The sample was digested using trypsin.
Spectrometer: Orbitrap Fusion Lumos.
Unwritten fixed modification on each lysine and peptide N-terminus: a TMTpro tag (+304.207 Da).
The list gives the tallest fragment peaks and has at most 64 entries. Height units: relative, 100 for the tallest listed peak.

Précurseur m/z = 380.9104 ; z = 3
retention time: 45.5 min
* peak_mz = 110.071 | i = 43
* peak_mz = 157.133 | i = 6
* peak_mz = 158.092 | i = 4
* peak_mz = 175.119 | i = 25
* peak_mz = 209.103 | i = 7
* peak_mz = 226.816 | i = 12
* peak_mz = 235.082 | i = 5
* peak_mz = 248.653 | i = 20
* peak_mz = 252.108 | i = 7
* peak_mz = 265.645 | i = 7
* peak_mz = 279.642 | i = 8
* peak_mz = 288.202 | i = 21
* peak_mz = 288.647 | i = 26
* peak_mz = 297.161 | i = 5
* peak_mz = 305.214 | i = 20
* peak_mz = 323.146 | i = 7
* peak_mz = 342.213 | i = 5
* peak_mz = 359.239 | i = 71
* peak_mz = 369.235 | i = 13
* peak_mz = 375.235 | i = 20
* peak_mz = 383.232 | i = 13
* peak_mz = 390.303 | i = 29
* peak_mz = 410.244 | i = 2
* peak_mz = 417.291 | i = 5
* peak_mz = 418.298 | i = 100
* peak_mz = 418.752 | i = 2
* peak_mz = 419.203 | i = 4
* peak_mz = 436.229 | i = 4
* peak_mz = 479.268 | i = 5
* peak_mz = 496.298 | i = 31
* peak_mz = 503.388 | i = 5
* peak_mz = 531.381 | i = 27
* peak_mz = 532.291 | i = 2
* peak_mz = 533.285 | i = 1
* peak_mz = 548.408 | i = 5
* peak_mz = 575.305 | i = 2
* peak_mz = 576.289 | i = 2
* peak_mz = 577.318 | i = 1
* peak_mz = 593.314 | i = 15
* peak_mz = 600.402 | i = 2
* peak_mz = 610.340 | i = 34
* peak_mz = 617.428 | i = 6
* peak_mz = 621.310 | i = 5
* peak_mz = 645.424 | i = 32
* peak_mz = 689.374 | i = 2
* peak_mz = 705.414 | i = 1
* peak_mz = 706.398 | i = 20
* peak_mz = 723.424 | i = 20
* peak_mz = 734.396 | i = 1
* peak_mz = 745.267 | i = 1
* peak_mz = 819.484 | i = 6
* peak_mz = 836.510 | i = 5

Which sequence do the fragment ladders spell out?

Precursor at m/z 380.9104 and 3+, hence neutral mass 1139.709 Da.

Starting from water plus a proton (19.018), the y series reads from the C-terminus:
y1 175.119: +156.101 = R
y2 288.202: +113.083 = L/I
y3 359.239: +71.037 = A
y4 496.298: +137.059 = H
y5 610.340: +114.042 = N
y6 723.424: +113.084 = L/I
MH+ minus the last y ion: 417.29 = L/I with the terminal +304.21

Here is the b series, read from the N-terminus and starting from a proton (1.007):
b1 418.298: +417.291 = L/I with the terminal +304.21
b2 531.381: +113.083 = L/I
b3 645.424: +114.043 = N

Peptide match LINHAIR; calc. mass 1139.710 Da. The mass differences alone cannot distinguish L from I.

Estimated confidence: firm, 99%
Ions assigned: 110.071 (imm(H)), 158.092 (y1-NH3), 175.119 (y1), 209.103 (internal-HA), 248.653 (y4²⁺), 252.108 (internal-NH), 288.202 (y2), 297.161 (y5-NH3²⁺), 305.214 (tag ion), 323.146 (internal-NHA), 342.213 (y3-NH3), 359.239 (y3), 375.235 (precursor-NH3³⁺), 383.232 (b4-NH3²⁺), 390.303 (a1), 418.298 (b1), 418.752 (b5-NH3²⁺), 436.229 (internal-INHA), 479.268 (y4-NH3), 496.298 (y4), 503.388 (a2), 531.381 (b2), 593.314 (y5-NH3), 610.340 (y5), 617.428 (a3), 645.424 (b3), 706.398 (y6-NH3), 723.424 (y6)